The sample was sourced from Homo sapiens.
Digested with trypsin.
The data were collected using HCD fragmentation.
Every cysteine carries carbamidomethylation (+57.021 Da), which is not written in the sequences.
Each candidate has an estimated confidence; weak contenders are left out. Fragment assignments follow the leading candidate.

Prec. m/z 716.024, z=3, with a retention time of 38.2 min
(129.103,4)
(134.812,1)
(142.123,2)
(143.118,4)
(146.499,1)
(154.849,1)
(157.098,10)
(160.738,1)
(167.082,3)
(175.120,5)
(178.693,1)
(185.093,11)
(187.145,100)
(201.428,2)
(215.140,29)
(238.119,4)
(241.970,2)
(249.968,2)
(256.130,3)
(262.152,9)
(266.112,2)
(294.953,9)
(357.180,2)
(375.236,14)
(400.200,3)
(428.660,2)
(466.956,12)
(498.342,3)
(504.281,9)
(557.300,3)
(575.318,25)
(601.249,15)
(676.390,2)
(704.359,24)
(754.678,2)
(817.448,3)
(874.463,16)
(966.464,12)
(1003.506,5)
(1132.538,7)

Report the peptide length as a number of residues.
It contains 20 residues.

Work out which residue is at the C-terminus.
Arginine, R.

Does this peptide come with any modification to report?
Yes (deamidation on Q17).

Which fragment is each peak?
y1 +R: 175.120
y2 +S: 262.152
y3 +I: 375.236
y4 +Q[Deamidated]: 504.281
y5 +A: 575.318
y6 +E: 704.359
y7 +L: 817.448
y8 +G: 874.463
y9 +E: 1003.506
y10 +E: 1132.538
y18²⁺: 966.464
b2 +TL: 215.140
y5-H2O: 557.300
a2: 187.145
PS-CO internal: 157.098
PS-H2O internal: 167.082
PS internal: 185.093
PSA-H2O internal: 238.119
PSA internal: 256.130
PSAT internal: 357.180
PSATED internal: 601.249

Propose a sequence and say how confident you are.
TLPSATEDAKEEGLEAQ[Deamidated]ISR
Posterior probability: 99%
Alternatives: nothing close